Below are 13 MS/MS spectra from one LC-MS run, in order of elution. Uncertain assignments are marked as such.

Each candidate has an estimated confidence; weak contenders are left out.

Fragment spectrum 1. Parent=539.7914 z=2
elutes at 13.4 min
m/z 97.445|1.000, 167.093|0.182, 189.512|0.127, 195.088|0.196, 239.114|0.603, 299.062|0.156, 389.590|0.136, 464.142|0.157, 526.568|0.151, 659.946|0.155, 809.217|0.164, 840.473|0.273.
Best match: THNIQNVPR
Probability: 60%
Next best: something else, probability 40%
Identified fragments: b2 at 239.114 | y7 at 840.473

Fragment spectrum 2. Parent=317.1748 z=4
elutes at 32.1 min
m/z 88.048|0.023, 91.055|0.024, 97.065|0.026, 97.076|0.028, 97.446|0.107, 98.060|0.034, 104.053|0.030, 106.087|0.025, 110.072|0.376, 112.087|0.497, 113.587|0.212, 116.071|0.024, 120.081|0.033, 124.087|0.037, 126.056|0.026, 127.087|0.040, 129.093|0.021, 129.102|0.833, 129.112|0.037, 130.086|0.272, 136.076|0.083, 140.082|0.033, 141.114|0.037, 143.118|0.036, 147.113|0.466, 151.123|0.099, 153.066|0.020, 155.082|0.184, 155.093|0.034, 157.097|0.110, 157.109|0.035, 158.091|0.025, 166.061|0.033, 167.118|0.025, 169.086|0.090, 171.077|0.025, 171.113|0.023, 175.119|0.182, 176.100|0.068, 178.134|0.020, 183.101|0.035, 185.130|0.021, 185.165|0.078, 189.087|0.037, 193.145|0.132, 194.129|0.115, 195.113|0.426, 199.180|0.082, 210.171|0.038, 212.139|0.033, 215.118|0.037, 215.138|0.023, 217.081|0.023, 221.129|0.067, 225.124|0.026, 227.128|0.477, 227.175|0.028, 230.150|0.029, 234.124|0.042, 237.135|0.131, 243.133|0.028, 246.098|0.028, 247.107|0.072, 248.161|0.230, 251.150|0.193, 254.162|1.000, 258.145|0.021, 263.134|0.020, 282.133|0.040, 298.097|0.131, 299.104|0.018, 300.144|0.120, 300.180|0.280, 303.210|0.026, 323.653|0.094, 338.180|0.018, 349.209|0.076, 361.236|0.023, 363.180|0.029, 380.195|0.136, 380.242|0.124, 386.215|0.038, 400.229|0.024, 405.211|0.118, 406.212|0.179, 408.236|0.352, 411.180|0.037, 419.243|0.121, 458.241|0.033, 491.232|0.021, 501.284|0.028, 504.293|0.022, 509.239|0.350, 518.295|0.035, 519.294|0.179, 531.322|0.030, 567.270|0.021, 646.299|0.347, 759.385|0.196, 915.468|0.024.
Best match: RPPGVLHC[Carbamidomethyl]TTK
Probability: 99%
Identified fragments: immonium H at 110.072 | immonium R-NH3 at 112.087 | y2-NH3++ at 116.071 | y1-H2O at 129.102 | a1 at 129.112 | y1-NH3 at 130.086 | y1 at 147.113 | y2-H2O at 230.150 | b2-NH3 at 237.135 | y2 at 248.161 | b2 at 254.162 | y5++ at 323.653 | y9+++ at 338.180 | y3 at 349.209 | y6++ at 380.195 | a4 at 380.242 | b4 at 408.236 | internal LHC[Carbamidomethyl] at 411.180 | y8++ at 458.241 | y4-H2O at 491.232 | internal PGVLH at 504.293 | y4 at 509.239 | y5 at 646.299 | y6 at 759.385 | y8 at 915.468

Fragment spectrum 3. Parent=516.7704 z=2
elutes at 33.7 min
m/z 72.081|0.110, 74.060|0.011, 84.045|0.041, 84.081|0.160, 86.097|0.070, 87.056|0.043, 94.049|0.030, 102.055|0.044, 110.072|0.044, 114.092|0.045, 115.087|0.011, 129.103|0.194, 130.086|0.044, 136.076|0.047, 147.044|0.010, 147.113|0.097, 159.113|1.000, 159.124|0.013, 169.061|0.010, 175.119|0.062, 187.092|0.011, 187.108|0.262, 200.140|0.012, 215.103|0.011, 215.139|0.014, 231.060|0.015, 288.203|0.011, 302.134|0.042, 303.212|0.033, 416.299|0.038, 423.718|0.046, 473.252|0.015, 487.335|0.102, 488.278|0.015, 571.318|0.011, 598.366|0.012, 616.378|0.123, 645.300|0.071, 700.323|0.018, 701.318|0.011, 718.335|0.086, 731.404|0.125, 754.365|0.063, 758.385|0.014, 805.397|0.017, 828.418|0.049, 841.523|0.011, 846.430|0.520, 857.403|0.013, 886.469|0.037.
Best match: SVDDEALRK
Probability: 99%
Identified fragments: immonium V at 72.081 | immonium E-H2O at 84.045 | immonium K-NH3 at 84.081 | immonium L/I at 86.097 | immonium E at 102.055 | y1-H2O at 129.103 | y1-NH3 at 130.086 | y1 at 147.113 | a2 at 159.113 | b2 at 187.108 | internal VD at 215.103 | internal DD at 231.060 | b3 at 302.134 | y2 at 303.212 | y3 at 416.299 | y7++ at 423.718 | y8++ at 473.252 | y4 at 487.335 | y5-H2O at 598.366 | y5 at 616.378 | y6 at 731.404 | y7-H2O at 828.418 | y7 at 846.430

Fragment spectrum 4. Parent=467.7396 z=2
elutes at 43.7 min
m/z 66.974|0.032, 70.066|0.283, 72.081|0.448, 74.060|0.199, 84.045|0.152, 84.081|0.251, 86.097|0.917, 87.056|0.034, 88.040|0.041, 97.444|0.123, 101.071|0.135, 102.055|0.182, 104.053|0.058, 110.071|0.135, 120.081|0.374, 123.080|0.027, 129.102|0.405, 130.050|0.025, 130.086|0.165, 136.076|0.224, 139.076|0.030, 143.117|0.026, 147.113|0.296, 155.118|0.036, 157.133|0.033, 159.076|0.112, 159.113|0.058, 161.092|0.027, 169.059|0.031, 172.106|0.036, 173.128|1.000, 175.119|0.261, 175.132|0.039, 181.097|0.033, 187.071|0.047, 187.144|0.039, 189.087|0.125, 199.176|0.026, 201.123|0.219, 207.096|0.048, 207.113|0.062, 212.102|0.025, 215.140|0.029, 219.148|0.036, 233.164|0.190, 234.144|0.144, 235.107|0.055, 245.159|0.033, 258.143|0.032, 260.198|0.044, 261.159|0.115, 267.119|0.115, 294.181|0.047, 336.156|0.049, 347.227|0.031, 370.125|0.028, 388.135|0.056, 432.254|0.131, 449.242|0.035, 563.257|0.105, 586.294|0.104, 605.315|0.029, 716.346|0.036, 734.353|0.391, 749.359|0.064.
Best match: TVEEELSK
Probability: 95%
Identified fragments: immonium V at 72.081 | a1 at 74.060 | immonium E-H2O at 84.045 | immonium K-NH3 at 84.081 | immonium L/I at 86.097 | immonium E at 102.055 | y1-H2O at 129.102 | y1-NH3 at 130.086 | y1 at 147.113 | a2 at 173.128 | b2 at 201.123 | y2 at 234.144 | y3 at 347.227 | internal EEE-H2O at 370.125 | internal EEE at 388.135 | y5 at 605.315 | y6-H2O at 716.346 | y6 at 734.353

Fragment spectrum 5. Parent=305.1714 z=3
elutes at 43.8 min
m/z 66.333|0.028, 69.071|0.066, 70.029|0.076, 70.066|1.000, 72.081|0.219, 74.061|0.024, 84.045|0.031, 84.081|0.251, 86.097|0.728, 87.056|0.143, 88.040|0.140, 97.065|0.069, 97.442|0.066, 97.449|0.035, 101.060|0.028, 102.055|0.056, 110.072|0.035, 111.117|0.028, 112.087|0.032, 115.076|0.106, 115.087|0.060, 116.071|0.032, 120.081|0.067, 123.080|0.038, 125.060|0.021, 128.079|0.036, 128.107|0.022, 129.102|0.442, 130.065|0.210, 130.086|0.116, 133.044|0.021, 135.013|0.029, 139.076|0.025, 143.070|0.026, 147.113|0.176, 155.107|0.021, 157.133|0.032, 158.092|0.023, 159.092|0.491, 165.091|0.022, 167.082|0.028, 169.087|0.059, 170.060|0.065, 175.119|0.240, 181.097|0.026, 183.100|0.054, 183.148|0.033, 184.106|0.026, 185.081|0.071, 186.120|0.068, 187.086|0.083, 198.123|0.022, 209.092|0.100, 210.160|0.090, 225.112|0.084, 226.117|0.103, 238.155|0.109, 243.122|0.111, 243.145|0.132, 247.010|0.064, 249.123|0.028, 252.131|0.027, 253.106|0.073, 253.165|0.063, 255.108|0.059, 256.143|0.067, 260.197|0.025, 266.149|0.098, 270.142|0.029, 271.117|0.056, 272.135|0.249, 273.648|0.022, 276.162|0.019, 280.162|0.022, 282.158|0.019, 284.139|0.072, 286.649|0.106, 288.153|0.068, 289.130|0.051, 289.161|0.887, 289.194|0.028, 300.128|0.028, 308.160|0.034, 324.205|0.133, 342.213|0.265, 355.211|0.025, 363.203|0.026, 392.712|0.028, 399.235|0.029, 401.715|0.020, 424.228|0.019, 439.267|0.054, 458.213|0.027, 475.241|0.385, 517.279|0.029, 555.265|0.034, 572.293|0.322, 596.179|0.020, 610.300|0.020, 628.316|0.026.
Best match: NKVPWNR
Probability: 99%
Identified fragments: immonium P at 70.066 | immonium V at 72.081 | immonium K-NH3 at 84.081 | a1 at 87.056 | immonium R-NH3 at 112.087 | y1-NH3 at 158.092 | immonium W at 159.092 | y1 at 175.119 | b2-NH3 at 226.117 | b2 at 243.145 | internal PW-CO at 256.143 | y2-NH3 at 272.135 | internal PW at 284.139 | y4++ at 286.649 | y2 at 289.161 | b3-H2O at 324.205 | b3 at 342.213 | b4 at 439.267 | y3-NH3 at 458.213 | y3 at 475.241 | y4-NH3 at 555.265 | y4 at 572.293

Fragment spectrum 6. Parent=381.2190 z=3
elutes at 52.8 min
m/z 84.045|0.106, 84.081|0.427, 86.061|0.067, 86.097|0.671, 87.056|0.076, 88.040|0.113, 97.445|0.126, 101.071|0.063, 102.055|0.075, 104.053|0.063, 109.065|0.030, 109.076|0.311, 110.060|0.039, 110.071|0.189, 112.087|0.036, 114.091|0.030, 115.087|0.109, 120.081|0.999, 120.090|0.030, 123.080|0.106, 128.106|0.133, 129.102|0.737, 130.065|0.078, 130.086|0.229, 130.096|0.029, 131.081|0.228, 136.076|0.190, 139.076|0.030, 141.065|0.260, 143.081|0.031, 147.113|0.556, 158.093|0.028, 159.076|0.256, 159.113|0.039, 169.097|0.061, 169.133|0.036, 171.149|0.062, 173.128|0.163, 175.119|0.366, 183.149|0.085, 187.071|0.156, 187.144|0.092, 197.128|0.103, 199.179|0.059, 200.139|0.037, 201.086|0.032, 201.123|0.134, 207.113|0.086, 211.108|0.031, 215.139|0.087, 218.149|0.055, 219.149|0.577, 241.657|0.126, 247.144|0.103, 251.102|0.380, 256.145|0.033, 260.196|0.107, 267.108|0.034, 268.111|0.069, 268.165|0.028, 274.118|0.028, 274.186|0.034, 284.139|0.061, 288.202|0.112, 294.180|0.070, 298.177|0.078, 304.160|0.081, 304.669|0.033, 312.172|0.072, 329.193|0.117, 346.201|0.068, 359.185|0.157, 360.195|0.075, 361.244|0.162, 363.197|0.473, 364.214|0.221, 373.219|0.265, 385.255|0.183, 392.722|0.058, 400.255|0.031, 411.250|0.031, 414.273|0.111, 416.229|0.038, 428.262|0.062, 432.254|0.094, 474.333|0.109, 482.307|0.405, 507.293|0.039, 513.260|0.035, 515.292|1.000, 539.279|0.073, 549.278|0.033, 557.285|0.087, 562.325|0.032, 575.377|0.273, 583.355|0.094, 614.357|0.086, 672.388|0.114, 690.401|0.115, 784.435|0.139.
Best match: SAAKPWSPVAK
Probability: 90%
Identified fragments: immonium K-NH3 at 84.081 | y1-H2O at 129.102 | y1-NH3 at 130.086 | a2 at 131.081 | b2-H2O at 141.065 | y1 at 147.113 | b2 at 159.076 | y3++ at 159.113 | y2-H2O at 200.139 | y2-NH3 at 201.123 | y2 at 218.149 | b6-H2O++ at 312.172 | y7++ at 392.722 | y4 at 414.273 | y7 at 784.435

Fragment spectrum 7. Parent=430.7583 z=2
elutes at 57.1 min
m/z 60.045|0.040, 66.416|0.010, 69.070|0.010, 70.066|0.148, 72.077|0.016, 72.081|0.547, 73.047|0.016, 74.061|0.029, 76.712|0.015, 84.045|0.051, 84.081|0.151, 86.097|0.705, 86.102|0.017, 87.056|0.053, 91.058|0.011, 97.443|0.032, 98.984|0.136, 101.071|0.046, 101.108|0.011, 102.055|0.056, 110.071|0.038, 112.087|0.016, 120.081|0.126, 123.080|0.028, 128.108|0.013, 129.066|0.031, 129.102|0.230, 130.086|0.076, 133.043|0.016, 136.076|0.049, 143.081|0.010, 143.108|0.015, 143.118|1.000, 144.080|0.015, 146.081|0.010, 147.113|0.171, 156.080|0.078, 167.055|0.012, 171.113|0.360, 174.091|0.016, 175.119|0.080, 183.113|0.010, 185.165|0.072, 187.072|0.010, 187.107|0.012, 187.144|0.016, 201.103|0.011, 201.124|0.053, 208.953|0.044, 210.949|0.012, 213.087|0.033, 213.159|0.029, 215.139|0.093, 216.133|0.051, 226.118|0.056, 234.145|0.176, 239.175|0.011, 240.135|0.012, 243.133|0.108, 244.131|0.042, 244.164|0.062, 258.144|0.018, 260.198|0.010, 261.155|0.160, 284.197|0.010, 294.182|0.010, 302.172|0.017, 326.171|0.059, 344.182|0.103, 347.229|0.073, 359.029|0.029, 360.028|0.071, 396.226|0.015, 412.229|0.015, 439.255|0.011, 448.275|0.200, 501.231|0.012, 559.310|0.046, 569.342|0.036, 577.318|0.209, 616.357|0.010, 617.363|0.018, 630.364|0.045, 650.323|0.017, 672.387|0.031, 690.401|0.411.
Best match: AVIETLSK
Probability: 99%
Identified fragments: immonium S at 60.045 | immonium V at 72.081 | immonium T at 74.061 | immonium E-H2O at 84.045 | immonium K-NH3 at 84.081 | immonium L/I at 86.097 | immonium K at 101.108 | immonium E at 102.055 | y1-H2O at 129.102 | y1-NH3 at 130.086 | a2 at 143.118 | y1 at 147.113 | b2 at 171.113 | internal LS-H2O at 183.113 | internal VI-CO at 185.165 | internal TL-CO at 187.144 | internal LS at 201.124 | internal VI at 213.159 | internal TL at 215.139 | y2-H2O at 216.133 | y2 at 234.145 | internal IE at 243.133 | b3 at 284.197 | internal TLS at 302.172 | internal IET-H2O at 326.171 | internal IET at 344.182 | y3 at 347.229 | y4 at 448.275 | y5-H2O at 559.310 | y5 at 577.318 | y6-H2O at 672.387 | y6 at 690.401

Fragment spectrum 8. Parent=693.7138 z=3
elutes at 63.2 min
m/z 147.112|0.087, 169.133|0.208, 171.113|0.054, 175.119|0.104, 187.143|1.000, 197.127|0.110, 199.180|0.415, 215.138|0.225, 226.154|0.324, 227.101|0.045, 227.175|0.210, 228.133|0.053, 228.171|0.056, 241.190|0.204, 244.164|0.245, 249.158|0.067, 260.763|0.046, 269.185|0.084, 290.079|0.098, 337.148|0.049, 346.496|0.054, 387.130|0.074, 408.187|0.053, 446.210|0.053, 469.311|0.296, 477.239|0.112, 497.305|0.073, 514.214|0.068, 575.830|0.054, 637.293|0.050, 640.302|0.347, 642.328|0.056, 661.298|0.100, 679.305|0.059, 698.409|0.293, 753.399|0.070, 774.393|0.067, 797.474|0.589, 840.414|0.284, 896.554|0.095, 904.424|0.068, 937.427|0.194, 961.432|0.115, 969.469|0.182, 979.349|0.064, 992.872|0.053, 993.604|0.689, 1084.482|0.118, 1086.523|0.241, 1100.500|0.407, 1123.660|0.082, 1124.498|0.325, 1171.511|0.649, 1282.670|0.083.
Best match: VKELNNVC[Carbamidomethyl]EPVVTQPKPK
Probability: 90%
Identified fragments: y1 at 147.112 | y2-H2O at 226.154 | b2 at 228.171 | y2 at 244.164 | internal C[Carbamidomethyl]EP at 387.130 | y4 at 469.311 | y9++ at 497.305 | y6 at 698.409 | y7 at 797.474 | y8 at 896.554 | y9 at 993.604 | b9 at 1086.523

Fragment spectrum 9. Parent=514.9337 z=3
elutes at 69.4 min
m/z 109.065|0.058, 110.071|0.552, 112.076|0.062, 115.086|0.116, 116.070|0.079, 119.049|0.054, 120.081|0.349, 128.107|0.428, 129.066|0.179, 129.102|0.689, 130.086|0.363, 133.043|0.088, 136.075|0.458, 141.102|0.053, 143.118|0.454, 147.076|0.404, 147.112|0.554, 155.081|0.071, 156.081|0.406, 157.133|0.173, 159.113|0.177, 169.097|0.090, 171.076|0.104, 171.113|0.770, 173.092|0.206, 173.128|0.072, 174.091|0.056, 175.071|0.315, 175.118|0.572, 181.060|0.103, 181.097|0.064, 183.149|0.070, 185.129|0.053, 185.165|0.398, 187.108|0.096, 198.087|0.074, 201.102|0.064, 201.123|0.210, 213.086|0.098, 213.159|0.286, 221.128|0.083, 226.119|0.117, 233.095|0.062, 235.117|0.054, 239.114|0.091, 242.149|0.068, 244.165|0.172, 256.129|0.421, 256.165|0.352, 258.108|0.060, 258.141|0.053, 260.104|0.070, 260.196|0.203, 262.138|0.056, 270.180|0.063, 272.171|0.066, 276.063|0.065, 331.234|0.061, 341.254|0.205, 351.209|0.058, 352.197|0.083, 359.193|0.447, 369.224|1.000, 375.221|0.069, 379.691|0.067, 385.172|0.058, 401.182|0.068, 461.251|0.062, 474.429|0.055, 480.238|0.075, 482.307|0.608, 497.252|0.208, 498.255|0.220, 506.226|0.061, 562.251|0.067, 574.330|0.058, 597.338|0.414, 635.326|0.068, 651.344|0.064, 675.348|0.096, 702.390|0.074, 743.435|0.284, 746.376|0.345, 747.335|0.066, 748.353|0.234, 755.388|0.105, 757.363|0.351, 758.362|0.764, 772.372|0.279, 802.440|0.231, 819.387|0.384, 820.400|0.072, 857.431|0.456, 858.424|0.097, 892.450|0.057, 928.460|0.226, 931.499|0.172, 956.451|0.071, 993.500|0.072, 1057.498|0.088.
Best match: SSVLVTHAELM[Oxidation]PDK
Probability: 99%
Identified fragments: immonium H at 110.071 | y1-H2O at 129.102 | y1-NH3 at 130.086 | a2 at 147.076 | y1 at 147.112 | b2 at 175.071 | b3-H2O at 256.129 | y2 at 262.138 | y3 at 359.193 | y4 at 506.226 | y11++ at 635.326 | y6 at 748.353 | y7-CH4SO at 755.388 | y7 at 819.387 | y8-CH4SO at 892.450 | y8 at 956.451 | y9-CH4SO at 993.500 | y9 at 1057.498

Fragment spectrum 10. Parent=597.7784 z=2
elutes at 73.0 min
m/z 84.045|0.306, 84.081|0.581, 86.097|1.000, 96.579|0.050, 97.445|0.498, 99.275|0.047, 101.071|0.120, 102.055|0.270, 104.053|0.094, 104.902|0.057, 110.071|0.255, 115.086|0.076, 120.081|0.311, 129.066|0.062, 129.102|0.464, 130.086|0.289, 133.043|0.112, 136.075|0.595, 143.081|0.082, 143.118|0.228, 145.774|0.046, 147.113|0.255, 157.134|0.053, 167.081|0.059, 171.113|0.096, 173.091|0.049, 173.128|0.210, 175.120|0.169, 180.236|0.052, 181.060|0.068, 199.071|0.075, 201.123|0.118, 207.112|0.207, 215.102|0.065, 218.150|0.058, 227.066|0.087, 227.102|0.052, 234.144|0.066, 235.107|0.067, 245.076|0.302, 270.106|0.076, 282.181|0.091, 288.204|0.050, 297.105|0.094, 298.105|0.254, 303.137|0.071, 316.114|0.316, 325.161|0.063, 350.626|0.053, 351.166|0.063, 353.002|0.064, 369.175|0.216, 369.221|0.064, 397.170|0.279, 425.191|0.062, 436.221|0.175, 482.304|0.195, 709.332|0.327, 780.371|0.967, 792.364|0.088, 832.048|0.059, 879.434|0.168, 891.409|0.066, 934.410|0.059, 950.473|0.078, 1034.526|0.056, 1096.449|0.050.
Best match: EDAVALC[Carbamidomethyl]SMAK
Probability: 99%
Identified fragments: immonium E-H2O at 84.045 | immonium K-NH3 at 84.081 | immonium L/I at 86.097 | a1 at 102.055 | immonium M at 104.053 | y1-H2O at 129.102 | y1-NH3 at 130.086 | immonium C(cam) at 133.043 | internal AV-CO at 143.118 | y1 at 147.113 | internal AV at 171.113 | y2-NH3 at 201.123 | y2 at 218.150 | b2-H2O at 227.066 | b2 at 245.076 | b3-H2O at 298.105 | b3 at 316.114 | b4-H2O at 397.170 | y4 at 436.221 | y6 at 709.332 | y7 at 780.371 | y8 at 879.434 | y9 at 950.473

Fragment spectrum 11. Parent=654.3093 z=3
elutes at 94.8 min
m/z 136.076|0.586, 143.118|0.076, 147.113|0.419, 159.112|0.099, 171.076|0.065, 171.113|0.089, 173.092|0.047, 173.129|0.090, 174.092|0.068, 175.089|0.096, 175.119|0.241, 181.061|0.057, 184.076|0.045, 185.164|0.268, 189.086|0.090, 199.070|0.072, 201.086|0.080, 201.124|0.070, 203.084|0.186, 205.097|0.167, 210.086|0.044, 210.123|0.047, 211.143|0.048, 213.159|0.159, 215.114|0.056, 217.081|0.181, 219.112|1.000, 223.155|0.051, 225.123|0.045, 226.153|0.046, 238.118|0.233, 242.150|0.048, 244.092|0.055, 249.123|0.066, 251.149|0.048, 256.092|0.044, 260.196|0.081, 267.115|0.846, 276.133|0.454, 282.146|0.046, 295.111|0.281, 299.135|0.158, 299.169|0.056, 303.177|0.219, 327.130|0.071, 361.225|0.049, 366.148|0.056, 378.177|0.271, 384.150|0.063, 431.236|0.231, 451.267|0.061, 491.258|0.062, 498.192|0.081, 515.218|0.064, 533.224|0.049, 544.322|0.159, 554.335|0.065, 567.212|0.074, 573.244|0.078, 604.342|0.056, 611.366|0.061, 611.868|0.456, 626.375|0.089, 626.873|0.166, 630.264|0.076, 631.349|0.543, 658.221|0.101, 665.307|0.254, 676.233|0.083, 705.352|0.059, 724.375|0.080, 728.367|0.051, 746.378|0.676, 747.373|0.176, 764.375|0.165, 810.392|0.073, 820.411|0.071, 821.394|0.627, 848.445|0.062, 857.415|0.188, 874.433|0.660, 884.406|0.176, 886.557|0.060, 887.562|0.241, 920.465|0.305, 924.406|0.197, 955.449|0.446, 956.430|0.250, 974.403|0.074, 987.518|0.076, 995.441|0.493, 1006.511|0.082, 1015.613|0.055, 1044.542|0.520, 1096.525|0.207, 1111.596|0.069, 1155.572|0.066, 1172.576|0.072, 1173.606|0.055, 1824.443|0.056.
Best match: ESGAGGGC[Carbamidomethyl]LQGLQDSLQQR
Probability: 99%
Identified fragments: y1 at 175.119 | a2 at 189.086 | b2-H2O at 199.070 | b2 at 217.081 | b3-H2O at 256.092 | internal LQG at 299.169 | y2 at 303.177 | b4-H2O at 327.130 | b5-H2O at 384.150 | y3 at 431.236 | b7-H2O at 498.192 | y4 at 544.322 | y5 at 631.349 | b8-H2O at 658.221 | b8 at 676.233 | y6-H2O at 728.367 | y6 at 746.378 | y7-NH3 at 857.415 | y7 at 874.433 | b11 at 974.403 | y8 at 987.518 | y9 at 1044.542 | y10-NH3 at 1155.572

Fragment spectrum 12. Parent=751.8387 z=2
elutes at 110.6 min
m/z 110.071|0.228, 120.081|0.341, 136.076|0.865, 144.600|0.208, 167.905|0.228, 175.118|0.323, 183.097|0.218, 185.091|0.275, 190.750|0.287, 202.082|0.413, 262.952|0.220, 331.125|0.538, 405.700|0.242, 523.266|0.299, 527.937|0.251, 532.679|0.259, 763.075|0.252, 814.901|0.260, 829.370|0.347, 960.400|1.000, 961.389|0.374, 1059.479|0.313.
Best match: SNELVMSC[Carbamidomethyl]PYFR
Probability: 99%
Identified fragments: immonium F at 120.081 | immonium Y at 136.076 | y1 at 175.118 | b2 at 202.082 | b3 at 331.125 | y6 at 829.370 | y7 at 960.400 | y8 at 1059.479

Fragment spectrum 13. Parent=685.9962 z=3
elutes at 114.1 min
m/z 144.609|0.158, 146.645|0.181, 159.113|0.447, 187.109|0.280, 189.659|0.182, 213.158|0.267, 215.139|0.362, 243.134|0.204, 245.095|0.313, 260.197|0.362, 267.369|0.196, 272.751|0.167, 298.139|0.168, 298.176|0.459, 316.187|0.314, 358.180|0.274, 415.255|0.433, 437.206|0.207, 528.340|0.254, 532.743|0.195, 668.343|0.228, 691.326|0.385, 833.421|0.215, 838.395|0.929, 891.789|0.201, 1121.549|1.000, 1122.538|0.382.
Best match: TTIVIC[Carbamidomethyl]C[Carbamidomethyl]SPSVFNEAETK
Probability: 90%
Identified fragments: internal SV-CO at 159.113 | internal SV at 187.109 | internal IV at 213.158 | internal TI at 215.139 | b3-H2O at 298.176 | b3 at 316.187 | b4 at 415.255 | b5 at 528.340 | y6 at 691.326 | y7 at 838.395 | y10 at 1121.549

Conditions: Sample source (organism): Mus musculus. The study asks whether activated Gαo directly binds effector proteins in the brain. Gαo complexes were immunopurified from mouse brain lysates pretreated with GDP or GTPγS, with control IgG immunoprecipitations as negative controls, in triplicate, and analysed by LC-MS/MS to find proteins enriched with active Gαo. Conditions of this sample: material: whole brain lysate immunoprecipitate; treatment: control IgG IP; extract: gel plug in-gel tryptic digest. Enzymatic digestion was performed using trypsin. Instrument: Q Exactive Plus (fragmentation by HCD).